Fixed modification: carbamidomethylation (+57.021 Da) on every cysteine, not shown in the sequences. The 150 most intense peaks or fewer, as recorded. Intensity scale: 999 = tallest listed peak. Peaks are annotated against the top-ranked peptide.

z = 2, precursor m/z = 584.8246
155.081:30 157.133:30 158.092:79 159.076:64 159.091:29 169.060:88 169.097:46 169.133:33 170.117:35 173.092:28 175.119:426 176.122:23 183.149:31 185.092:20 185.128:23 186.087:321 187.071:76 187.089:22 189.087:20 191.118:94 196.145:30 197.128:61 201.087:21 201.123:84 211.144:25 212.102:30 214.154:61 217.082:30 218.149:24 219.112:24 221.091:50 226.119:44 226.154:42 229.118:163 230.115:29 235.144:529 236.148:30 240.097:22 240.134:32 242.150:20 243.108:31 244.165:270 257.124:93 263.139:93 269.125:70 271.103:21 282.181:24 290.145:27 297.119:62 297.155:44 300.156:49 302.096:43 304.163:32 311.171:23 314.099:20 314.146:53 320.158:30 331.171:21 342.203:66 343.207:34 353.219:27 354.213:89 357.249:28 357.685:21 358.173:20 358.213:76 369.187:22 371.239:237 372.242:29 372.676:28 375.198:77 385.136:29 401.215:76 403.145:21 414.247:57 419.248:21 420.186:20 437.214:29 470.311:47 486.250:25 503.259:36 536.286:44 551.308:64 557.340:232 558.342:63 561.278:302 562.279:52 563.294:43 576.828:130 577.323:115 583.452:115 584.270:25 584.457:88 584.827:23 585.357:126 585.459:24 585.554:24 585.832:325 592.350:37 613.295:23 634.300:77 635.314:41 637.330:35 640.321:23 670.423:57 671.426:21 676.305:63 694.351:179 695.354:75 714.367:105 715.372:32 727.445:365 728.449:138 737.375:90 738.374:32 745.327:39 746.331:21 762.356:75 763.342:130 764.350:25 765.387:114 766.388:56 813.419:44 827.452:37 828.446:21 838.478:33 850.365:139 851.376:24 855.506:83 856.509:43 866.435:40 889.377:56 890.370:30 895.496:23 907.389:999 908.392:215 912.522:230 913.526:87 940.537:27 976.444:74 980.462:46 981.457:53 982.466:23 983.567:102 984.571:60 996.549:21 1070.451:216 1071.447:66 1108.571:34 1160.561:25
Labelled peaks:
a2+: 158.092
b2-NH3+: 169.060
y1+: 175.119
y1+ isotope: 176.122
b2+: 186.087
b2+ isotope: 187.089
b3-NH3+: 240.097
int. NAG: 243.108
b3+: 257.124
b4-NH3+: 297.119
b4+: 314.146
y3-NH3+: 354.213
y3+: 371.239
y3+ isotope: 372.242
y8-H2O++: 419.248
y4+: 470.311
y5+: 557.340
y5+ isotope: 558.342
parent++: 584.827
y6+: 670.423
y6+ isotope: 671.426
y7+: 727.445
y7+ isotope: 728.449
y8-NH3+: 838.478
y8+: 855.506
y8+ isotope: 856.509
y9-NH3+: 895.496
y9+: 912.522
y9+ isotope: 913.526
y10+: 983.567
y10+ isotope: 984.571
Possible peptides:
* ANAGQGLSVPVR (high)
Modifications: none; Formula: C49H85N17O16; Calculated monoisotopic mass: 1167.6360 Da; Share of listed intensity explained: 28%; Bond coverage: 9 of 11; Protein's organism: Ruegeria pomeroyi
Likely interfering peptide: ADDTAGTVFDR/2 at m/z 584.27, with b2+ 187.071, y2+ 290.145, b3+ 302.096, b4+ 403.145, y3+ 437.214, y4+ 536.286, y5+ 637.330, y6+ 694.351, y7+ 765.387, y8+ 866.435, y9+ 981.457

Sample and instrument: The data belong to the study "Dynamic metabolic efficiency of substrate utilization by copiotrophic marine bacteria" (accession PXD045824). Species listed for the study: Alteromonas macleodii and Ruegeria pomeroyi DSS-3. The sample: strain: DSS-3; material: cells; medium: acetate. Enzymatic digestion was performed using trypsin. MS/MS acquired on Orbitrap Fusion.